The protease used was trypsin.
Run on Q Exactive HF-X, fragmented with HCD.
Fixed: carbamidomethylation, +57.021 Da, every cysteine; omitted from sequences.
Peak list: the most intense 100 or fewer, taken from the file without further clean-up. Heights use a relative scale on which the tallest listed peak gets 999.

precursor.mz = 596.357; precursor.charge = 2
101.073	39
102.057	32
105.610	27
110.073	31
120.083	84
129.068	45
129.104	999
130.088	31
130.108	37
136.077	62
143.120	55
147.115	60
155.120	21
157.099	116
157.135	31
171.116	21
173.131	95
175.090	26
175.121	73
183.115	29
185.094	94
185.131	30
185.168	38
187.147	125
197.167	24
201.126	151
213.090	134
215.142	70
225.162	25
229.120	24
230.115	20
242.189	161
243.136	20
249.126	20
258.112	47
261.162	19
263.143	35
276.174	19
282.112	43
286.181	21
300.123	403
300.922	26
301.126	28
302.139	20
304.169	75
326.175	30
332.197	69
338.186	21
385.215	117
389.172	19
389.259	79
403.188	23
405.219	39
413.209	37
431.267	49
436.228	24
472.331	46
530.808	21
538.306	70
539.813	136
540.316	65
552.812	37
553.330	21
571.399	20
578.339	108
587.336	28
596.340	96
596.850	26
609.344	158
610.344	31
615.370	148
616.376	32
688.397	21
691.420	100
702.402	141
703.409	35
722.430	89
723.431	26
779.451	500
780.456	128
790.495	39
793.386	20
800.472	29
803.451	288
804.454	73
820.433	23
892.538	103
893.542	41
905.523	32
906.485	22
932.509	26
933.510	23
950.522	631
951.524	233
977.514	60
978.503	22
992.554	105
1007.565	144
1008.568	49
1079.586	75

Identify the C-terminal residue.
It is phenylalanine (F).

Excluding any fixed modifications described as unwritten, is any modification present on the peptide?
No, nothing to report.

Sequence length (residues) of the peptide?
Peptide length = 10 residues.

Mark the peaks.
950.522 -> y8+ | 803.451 -> y7+ | 951.524 -> y8+ M+1 | 242.189 -> b2+ | 615.370 -> y5+ | 702.402 -> y6+ | 539.813 -> y9++ | 385.215 -> internal TSPV | 120.083 -> immonium F | 389.259 -> b3+ | 804.454 -> y7+ M+1 | 540.316 -> y9++ M+1 | 703.409 -> y6+ M+1 | 263.143 -> y2+ | 616.376 -> y5+ M+1 | 932.509 -> y8-H2O+ | 225.162 -> b2-NH3+ | 933.510 -> y8-H2O+ M+1 | 530.808 -> y9-H2O++

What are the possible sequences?
IKFTSPVRPF
Assignment confidence: 99%

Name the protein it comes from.
Beta sliding clamp (dnaN, A0AAW8RG30, Carnobacterium divergens), residues 350 to 359; number of other genes with the same peptide: 2.

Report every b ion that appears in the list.
b2 and b3.

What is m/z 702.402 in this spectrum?
Peak at m/z 702.402, assigned y6+: the last 6 residues (SPVRPF), charge 1+.

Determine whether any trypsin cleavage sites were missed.
1 found, after K2.